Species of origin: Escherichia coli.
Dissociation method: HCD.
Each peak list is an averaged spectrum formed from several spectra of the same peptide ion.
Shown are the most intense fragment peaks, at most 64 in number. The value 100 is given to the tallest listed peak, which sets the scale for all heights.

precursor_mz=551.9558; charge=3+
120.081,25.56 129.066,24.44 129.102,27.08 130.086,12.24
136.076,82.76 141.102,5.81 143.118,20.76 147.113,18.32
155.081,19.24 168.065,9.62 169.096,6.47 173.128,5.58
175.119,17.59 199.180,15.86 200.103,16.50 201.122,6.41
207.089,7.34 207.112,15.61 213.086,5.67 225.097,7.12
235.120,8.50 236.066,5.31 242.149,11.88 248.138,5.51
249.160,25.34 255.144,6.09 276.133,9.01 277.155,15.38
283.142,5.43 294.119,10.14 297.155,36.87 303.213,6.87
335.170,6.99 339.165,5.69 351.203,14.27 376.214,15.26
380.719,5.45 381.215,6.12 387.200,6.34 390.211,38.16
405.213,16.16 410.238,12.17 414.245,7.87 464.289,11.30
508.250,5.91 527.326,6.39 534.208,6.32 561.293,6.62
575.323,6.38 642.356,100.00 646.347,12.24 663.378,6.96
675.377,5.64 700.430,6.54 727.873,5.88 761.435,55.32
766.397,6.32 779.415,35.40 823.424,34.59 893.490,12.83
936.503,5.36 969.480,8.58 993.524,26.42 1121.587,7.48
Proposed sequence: AGAYGIQGLGGC[+57.0215]FVRK
Match confidence: secure
Modified residues: carbamidomethylation on C12
Matched intensity: 33%
Source protein: dTTP/UTP pyrophosphatase (yhdE, P25536)
Organism: Escherichia coli
Order not shown by the fragments: A1-G2, G5-I6, G11-V14
Peak annotations: 147.113 y1 +K | 303.213 y2 +R | 766.397 y6 | 823.424 y7 +G | 936.503 y8 +L | 993.524 y9 +G | 1121.587 y10 +Q | 561.293 y10^2+ | 646.347 y12^2+ +GI | 727.873 y13^2+ +Y | 129.066 b2 +AG | 200.103 b3 +A | 129.102 y1-H2O | 130.086 y1-NH3 | 405.213 int. AYGI | 120.081 imm. F | 136.076 imm. Y